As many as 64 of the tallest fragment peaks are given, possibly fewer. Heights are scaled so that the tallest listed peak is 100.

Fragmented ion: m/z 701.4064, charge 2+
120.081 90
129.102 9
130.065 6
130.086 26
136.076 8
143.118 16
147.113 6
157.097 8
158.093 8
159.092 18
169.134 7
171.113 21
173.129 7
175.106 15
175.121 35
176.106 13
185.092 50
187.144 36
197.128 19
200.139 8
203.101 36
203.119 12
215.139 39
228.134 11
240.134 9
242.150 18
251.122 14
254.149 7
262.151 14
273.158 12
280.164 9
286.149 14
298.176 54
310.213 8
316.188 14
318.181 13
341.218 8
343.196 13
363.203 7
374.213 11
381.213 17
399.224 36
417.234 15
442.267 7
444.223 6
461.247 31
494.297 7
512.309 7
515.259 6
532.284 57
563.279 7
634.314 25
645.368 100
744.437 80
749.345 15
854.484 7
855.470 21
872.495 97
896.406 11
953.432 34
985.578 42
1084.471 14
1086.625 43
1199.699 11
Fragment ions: 175.121 -> y1 +R, 374.213 -> y3 +AQ, 461.247 -> y4 +S, 532.284 -> y5 +A, 645.368 -> y6 +I, 744.437 -> y7 +V, 872.495 -> y8 +Q, 985.578 -> y9 +L, 1086.625 -> y10 +T, 1199.699 -> y11 +L, 203.101 -> b2 +TT, 316.188 -> b3 +L, 417.234 -> b4 +T, 158.093 -> y1-17, 286.149 -> y2-17, 444.223 -> y4-17, 515.259 -> y5-17, 854.484 -> y8-18, 855.470 -> y8-17, 185.092 -> b2-18, 298.176 -> b3-18, 399.224 -> b4-18, 512.309 -> b5-18, 175.106 -> a2, 187.144 -> internal TL-28, 197.128 -> internal TL-18, 200.139 -> internal QV-28, 215.139 -> internal TL, 228.134 -> internal QV, 242.150 -> internal LQ, 341.218 -> internal LQV, 343.196 -> internal TLQ, 442.267 -> internal TLQV
Proposed sequence: TTLTLQVIASAQR - very high, 99%
Formula: C60H108N18O20 | Calculated mass: 1400.7987 Da | Error: -0.3 ppm | Cleavages seen: 10 of 12 | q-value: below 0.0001 | Observed mass: 1400.798 Da | Residues whose order the peaks leave open: A11-Q12

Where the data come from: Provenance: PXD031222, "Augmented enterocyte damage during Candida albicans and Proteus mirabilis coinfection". Species in the dataset: Candida albicans and Proteus mirabilis HI4320. Recorded for this sample: strain: HI4320; medium: KBM cell culture medium; treatment: none (unconditioned medium); time: 5 h. Proteins were cut into peptides with trypsin. Data acquired on Q Exactive HF.